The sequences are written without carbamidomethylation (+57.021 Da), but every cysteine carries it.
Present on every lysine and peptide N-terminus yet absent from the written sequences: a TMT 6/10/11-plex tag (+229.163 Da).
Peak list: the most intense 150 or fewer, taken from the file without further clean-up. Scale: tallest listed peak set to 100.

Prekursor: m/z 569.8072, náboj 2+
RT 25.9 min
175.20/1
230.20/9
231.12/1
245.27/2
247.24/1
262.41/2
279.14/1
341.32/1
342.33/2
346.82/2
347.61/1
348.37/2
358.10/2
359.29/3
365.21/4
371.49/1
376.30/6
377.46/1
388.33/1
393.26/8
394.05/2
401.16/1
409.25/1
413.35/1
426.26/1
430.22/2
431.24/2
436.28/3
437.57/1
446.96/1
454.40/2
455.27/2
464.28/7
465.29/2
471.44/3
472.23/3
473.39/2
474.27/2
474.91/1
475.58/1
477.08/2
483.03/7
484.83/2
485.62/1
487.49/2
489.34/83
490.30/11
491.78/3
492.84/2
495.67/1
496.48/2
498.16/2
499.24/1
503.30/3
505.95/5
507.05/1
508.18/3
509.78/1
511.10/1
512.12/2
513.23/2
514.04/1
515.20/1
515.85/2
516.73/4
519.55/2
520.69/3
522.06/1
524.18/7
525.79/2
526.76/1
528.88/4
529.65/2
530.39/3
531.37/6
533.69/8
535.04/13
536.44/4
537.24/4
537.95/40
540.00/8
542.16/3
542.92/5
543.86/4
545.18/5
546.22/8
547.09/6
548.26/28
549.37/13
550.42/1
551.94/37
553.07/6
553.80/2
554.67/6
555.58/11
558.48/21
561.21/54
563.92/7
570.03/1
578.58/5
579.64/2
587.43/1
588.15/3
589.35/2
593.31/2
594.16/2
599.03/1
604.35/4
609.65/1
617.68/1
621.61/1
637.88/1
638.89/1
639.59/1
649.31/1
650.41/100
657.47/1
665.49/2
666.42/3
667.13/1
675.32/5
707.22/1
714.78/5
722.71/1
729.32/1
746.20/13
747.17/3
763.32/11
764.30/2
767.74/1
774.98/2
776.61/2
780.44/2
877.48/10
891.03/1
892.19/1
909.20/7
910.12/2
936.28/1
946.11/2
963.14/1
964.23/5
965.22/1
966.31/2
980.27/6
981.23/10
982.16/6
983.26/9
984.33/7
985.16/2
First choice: YAADINSR (confidence 0.99)
Calculated mass: 1137.5981 Da
Explained intensity: 42%
Bonds covered: 6 of 7
Protein: Serine/threonine-protein kinase SMG1 (SMG1, Q96Q15)
Order taken from the database: S7-R8
Marked peaks:
b4: 650.41
y4: 489.34
p-H2O^2: 561.21
b3: 535.04
y7: 746.20
y4 13C: 490.30
b5: 763.32
b6: 877.48
b1: 393.26
b2: 464.28
y3: 376.30
y6: 675.32
a1: 365.21
y5: 604.35
y7 13C: 747.17
a2: 436.28
b2 13C: 465.29
b5 13C: 764.30
y3 13C: 377.46

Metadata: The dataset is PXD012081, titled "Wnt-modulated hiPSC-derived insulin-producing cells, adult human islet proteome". Organism of origin: Homo sapiens. Cleaved with trypsin. The instrument was Orbitrap Fusion, and the fragmentation method was CID. The fragment scans are low resolution (about ±0.5 m/z).